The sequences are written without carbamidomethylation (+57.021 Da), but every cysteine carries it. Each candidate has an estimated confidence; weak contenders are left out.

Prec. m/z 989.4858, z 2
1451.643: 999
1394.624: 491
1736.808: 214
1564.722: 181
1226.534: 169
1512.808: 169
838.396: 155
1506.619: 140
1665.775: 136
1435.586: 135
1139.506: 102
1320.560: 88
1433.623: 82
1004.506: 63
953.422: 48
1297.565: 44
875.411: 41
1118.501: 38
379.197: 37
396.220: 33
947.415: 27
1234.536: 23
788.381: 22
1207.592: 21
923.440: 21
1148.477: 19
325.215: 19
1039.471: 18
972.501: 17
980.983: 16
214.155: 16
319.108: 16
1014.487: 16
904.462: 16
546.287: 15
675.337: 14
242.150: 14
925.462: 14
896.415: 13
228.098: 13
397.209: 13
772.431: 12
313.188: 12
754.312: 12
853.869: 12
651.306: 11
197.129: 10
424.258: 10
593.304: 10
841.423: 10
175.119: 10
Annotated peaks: 175.119 y1 | 546.287 y4 | 675.337 y5 | 838.396 y6 | 953.422 y7 | 1139.506 y8 | 1226.534 y9 | 1297.565 y10 | 1394.624 y11 | 1451.643 y12 | 1564.722 y13 | 1665.775 y14 | 1736.808 y15 | 925.462 y16++ | 242.150 b2 | 313.188 b3 | 1433.623 y12-H2O | 396.220 b4-H2O | 397.209 b4-NH3 | 214.155 a2
First choice: QIATIGPASWDYEEIER [0.99]
Modified residues: none | Error: +4.6 ppm | Intensity explained: 72% | Bonds covered: 14 of 16 | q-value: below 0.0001 | Source protein: pyruvate kinase (BN1205_105190, B6KVA2) | Residues: 351-367 | Taxon: Toxoplasma gondii | Measured neutral mass: 1976.957 Da | Residues whose order the peaks leave open: E14-E16

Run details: Species in the dataset: Homo sapiens and Toxoplasma gondii RH. The digesting enzyme was trypsin. Instrument of acquisition: Q Exactive HF.